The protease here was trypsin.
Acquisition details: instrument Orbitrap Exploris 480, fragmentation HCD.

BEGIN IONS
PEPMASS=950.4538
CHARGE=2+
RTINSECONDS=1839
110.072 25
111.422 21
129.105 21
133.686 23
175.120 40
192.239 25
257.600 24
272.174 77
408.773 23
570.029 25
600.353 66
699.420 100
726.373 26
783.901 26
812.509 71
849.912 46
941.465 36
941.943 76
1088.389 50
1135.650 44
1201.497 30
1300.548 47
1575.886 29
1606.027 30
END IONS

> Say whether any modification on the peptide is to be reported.
No, nothing to report.

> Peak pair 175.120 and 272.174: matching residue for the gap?
Delta = 97.054; match: proline (P) (residue mass 97.053).

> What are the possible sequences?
{"MAMDDNSWHLVQSIPR": 0.99}

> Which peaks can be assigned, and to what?
  175.120 y1
  272.174 y2
  600.353 y5
  699.420 y6
  812.509 y7
  1135.650 y9
  726.373 y12++
  783.901 y13++
  1088.389 b9
  1201.497 b10
  1300.548 b11
  941.465 precursor-H2O++
  941.943 precursor-NH3++
  110.072 immonium H

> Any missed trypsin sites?
It has none.